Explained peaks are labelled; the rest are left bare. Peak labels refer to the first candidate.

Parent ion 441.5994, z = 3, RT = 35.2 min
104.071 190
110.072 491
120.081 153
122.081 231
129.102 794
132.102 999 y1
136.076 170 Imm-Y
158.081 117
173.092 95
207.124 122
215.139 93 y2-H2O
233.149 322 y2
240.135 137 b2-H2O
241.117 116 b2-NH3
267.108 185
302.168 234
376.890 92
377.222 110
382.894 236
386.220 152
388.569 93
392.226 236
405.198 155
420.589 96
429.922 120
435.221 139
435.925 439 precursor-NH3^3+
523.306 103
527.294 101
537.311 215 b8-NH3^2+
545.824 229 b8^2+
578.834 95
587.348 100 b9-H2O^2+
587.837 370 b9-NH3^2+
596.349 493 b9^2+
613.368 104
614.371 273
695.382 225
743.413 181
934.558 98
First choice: KEWKKKYVTL
ID confidence: low, 60%
Alternative assignments: nothing close
Observed mass: 1321.776 Da

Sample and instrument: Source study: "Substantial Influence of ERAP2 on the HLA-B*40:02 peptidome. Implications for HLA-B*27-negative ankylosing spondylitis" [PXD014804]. The biological material was derived from Homo sapiens. Conditions of this sample: strain: HMy2.C1R transfected with HLA-B*40:02; material: B lymphoblastoid cells; extract: HLA class I-bound peptides (W6/32 immunoaffinity, acid elution). The peptides were analyzed without enzymatic digestion. Fragmentation was carried out by HCD, with Q Exactive as the instrument.